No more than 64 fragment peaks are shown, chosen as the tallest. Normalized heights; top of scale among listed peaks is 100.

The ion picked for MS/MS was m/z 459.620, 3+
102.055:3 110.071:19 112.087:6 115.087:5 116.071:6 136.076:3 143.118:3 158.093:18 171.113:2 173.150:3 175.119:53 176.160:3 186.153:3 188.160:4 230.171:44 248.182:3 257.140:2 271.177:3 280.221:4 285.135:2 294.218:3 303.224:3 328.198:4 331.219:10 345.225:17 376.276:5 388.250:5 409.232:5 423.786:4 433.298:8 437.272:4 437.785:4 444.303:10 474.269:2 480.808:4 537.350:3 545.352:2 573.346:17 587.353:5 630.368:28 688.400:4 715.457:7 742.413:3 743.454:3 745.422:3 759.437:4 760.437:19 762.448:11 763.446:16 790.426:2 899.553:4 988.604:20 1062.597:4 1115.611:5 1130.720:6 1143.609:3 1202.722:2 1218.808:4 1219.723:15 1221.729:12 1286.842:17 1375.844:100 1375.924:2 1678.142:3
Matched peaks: 175.119: y(1), 790.426: y(7), 294.218: b(1)++, 388.250: b(3)++, 437.785: b(4)++, 988.604: b(5), 158.093: y(1)-NH3, 112.087: immonium R-NH3, 230.171: tag ion
Candidate: (tmt)-K(tmt)MGVNLTR, toss-up, 60%; alternatively (tmt)-K(tmt)MGQSVLR, long shot, 35%

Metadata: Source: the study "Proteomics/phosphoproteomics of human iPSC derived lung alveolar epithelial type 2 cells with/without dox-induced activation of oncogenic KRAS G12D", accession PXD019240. The sample was prepared from Homo sapiens. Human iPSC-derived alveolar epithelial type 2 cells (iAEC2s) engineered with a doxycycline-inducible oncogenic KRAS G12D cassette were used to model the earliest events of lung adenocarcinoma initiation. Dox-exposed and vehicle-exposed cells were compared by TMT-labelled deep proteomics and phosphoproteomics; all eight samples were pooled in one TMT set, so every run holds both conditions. The sample: strain: iPSC line with NKX2-1 GFP and SFTPC tdTomato reporters; material: iPSC-derived alveolar epithelial type 2 cells; genotype: doxycycline-inducible KRAS G12D in AAVS1; extract: whole proteome; tmt mix: doxycycline vs vehicle. Proteins were subjected to digestion with trypsin. These spectra were measured on Q Exactive HF-X. Processing: isotope clusters collapsed and converted to charge 1; other peaks left as measured.